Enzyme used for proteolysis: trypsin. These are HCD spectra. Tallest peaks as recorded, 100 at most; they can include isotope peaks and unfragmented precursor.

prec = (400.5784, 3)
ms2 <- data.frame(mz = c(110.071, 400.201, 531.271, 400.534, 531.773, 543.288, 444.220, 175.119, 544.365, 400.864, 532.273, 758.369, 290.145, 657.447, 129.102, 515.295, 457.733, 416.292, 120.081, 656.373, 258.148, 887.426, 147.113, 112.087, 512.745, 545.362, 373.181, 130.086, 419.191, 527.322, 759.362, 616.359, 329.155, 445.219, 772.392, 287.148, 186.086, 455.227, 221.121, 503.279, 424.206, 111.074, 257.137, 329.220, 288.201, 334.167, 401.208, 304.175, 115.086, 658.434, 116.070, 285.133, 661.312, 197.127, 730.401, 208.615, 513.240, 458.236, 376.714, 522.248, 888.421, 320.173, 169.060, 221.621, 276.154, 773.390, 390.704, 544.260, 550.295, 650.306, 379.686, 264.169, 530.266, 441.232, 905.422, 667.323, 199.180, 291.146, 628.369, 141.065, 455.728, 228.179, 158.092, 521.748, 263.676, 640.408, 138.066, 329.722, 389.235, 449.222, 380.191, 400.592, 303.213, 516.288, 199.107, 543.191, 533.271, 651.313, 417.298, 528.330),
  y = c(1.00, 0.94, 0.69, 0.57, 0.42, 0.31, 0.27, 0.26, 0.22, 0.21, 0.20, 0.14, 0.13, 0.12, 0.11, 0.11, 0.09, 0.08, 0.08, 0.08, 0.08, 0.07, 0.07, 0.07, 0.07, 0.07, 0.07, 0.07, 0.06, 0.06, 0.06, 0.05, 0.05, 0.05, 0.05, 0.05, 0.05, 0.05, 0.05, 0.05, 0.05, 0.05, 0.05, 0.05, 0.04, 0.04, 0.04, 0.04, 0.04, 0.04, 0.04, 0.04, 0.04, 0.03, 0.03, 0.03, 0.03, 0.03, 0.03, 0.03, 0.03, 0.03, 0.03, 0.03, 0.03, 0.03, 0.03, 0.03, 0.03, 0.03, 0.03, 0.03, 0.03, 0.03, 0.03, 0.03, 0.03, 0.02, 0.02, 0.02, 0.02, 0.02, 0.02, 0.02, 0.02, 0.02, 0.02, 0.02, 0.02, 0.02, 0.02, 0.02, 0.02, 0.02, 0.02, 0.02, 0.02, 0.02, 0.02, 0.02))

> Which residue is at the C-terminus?
Lysine (K)

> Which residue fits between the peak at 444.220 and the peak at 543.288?
Taking the difference yields 99.068, in agreement with valine (V), residue mass 99.068.

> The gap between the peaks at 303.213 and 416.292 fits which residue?
Gap: 113.079 | Match: leucine or isoleucine (L/I) | Residue mass: 113.084

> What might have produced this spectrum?
TRDAVLQLRK
Probability: 0.99

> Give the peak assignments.
112.087 [imm R-NH3]; 129.102 [y1-H2O]; 130.086 [y1-NH3]; 147.113 [y1]; 264.169 [y4-NH3 2+]; 303.213 [y2]; 320.173 [b6-NH3 2+]; 329.220 [y5 2+]; 329.722 [y5 2+ M+1]; 373.181 [b3]; 416.292 [y3]; 417.298 [y3 M+1]; 444.220 [b4]; 445.219 [b4 M+1]; 515.295 [a5]; 527.322 [b9 2+]; 543.288 [b5]; 544.365 [y4]; 640.408 [y5-NH3]; 656.373 [b6]; 657.447 [y5]
Looks chimeric with: HFRPELEDR, 3+, precursor 400.20. Ions: 175.119 [y1]; 285.133 [b2]; 290.145 [y2]; 419.191 [y3]; 441.232 [b3]; 532.273 [y4]; 661.312 [y5]; 758.369 [y6]